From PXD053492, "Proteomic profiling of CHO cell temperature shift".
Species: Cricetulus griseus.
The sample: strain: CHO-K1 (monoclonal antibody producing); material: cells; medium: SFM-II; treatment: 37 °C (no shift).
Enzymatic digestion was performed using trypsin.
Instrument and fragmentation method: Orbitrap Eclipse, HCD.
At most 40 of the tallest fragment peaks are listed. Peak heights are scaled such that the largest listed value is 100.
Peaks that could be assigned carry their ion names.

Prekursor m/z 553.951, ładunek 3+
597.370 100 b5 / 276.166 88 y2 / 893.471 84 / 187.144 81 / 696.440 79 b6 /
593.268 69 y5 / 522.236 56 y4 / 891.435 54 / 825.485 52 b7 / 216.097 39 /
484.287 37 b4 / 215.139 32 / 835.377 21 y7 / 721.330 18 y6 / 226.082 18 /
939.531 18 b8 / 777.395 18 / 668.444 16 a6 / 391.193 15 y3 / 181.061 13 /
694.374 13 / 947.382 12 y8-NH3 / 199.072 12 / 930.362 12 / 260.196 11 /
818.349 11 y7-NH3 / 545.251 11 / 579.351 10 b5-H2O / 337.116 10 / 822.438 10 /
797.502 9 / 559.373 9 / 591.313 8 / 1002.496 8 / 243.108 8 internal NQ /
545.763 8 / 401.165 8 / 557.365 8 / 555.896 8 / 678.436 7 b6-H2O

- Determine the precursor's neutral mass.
  The neutral mass is 1658.831 Da, from (m/z − 1.00728) × 3.

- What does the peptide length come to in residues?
  14 residues long.

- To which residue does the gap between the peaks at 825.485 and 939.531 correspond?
  The residue mass of asparagine (N) is 114.043, which matches the gap of 114.046.

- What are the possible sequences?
  IRVDIVENQAMDTR (0.99)

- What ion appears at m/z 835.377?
  The identity of the m/z 835.377 peak is y7: the last 7 residues (NQAMDTR), charge 1+.